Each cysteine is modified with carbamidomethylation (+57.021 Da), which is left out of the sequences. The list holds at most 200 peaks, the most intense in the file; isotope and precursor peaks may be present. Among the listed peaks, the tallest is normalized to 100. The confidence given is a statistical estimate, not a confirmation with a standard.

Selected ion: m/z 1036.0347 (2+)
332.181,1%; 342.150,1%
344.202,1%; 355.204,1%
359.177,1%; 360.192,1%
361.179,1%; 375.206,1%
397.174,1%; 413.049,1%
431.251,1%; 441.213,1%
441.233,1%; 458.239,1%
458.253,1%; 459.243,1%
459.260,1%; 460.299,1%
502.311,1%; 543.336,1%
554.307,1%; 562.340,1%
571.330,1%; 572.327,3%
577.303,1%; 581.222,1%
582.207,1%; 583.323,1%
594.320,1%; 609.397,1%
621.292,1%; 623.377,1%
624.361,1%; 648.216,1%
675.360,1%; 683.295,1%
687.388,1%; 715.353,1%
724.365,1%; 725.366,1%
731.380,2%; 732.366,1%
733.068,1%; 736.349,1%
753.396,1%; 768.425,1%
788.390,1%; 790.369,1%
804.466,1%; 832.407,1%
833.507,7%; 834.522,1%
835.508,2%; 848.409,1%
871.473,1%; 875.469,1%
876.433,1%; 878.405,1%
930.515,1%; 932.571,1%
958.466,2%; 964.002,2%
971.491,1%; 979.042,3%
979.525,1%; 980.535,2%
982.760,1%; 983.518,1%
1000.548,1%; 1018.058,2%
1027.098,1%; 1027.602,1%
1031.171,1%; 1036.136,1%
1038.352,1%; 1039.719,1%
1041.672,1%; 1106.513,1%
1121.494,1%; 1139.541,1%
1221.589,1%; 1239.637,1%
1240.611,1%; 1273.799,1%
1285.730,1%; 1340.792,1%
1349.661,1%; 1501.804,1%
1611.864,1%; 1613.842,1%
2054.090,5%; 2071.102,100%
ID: NPFVICGSTYVPIYKGQK
How sure: 60%
Runners-up: something unlisted (confidence 40%)
Marked peaks: 342.150 -> b3-NH3, 359.177 -> b3, 441.213 -> b4-NH3, 458.239 -> b4, 459.243 -> b4 isotope, 554.307 -> b5-NH3, 571.330 -> b5, 788.390 -> b7, 932.571 -> y8, 1121.494 -> b10-H2O, 1139.541 -> b10, 1613.842 -> y14

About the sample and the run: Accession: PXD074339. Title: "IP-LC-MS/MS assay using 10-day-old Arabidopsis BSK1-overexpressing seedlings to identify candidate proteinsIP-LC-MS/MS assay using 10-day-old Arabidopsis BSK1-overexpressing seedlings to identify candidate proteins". This sample is of Arabidopsis thaliana origin. Recorded for this sample: material: seedlings; time: 10 days; extract: anti-GFP immunoprecipitation. The peptides result from digestion with trypsin. Instrument: timsTOF Pro, CID.